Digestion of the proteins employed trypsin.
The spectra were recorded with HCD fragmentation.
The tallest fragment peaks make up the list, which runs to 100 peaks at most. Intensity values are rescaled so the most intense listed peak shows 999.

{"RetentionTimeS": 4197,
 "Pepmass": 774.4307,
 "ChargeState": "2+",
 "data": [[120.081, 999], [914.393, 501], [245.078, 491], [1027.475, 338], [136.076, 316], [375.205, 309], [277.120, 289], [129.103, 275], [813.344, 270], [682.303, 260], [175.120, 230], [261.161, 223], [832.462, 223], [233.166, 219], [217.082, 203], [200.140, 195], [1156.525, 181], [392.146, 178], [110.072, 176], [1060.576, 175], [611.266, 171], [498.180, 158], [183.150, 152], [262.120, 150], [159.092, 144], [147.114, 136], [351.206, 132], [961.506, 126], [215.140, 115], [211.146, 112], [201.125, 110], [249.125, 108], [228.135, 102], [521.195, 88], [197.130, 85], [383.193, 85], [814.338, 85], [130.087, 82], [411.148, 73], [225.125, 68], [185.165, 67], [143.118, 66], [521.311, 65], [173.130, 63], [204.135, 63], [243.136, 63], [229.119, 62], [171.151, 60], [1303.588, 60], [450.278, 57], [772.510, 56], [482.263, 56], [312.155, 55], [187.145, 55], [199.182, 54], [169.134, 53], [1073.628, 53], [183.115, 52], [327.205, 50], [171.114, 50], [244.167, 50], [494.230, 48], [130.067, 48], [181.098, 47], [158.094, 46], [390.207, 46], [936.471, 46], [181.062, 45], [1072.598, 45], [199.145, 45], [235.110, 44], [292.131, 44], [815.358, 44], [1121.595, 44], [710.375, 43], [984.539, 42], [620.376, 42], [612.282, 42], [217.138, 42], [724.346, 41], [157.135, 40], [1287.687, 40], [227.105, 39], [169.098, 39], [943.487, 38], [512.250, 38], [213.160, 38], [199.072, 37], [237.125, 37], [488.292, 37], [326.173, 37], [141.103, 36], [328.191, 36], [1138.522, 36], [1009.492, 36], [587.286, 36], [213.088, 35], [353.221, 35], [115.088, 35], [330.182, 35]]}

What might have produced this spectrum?
* LFNIVEPDVAVFGK, probability 0.99

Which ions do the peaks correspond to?
immonium F (120.081) | y1-H2O (129.103) | y1-NH3 (130.087) | y1 (147.114) | y2 (204.135) | a2 (233.166) | b2 (261.161) | int(PDV) (312.155) | int(VEP) (326.173) | int(NIV) (327.205) | y3 (351.206) | b3 (375.205) | int(PDVA) (383.193) | y4 (450.278) | int(PDVAV) (482.263) | b4 (488.292) | y5 (521.311) | y6 (620.376) | y8 (832.462) | y9-H2O (943.487) | y9 (961.506) | y10 (1060.576) | y12 (1287.687)

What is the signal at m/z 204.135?
m/z 204.135 is identified as y2, representing the last 2 residues (GK), charge 1+.

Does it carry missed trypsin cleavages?
Count: 0.

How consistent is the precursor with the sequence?
theoretical_mz=774.4270; error=+4.7 ppm.

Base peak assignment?
Peak at m/z 120.081, assigned immonium F: the immonium ion of phenylalanine.